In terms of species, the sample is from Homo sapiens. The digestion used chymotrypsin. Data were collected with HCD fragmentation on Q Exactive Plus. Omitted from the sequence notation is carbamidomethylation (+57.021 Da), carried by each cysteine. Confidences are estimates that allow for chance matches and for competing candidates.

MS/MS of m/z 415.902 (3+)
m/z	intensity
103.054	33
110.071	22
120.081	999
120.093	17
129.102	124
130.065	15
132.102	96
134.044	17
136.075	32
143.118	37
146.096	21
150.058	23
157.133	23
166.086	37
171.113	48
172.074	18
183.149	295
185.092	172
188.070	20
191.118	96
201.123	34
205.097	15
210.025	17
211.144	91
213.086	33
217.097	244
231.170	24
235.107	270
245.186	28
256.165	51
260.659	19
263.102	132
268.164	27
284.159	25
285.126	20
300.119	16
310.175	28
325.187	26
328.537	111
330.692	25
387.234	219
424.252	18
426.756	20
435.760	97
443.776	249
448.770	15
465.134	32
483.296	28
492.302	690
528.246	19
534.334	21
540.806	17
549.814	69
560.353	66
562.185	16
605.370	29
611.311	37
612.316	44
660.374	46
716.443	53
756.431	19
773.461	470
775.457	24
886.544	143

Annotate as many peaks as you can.
y1 +L 132.102, y5 560.353, y7 +GV 716.443, y8 +G 773.461, y8^2+ 387.234, y9 +L 886.544, y9^2+ 443.776, y10^2+ +P 492.302, y10^3+ 328.537, y11^2+ +D 549.814, b2 +FD 263.102, y2-H2O 201.123, y8-NH3 756.431, y10-H2O^2+ 483.296, y11-H2O^2+ 540.806, a2 235.107, int LG-CO 143.118, int LG 171.113, int PL-CO 183.149, int DP-CO 185.092, int PL 211.144, int DP 213.086, int PLG 268.164, int PLGG 325.187, int PLGGV 424.252, imm. F 120.081

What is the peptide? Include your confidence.
FDPLGGVKRGSL (confidence 99%)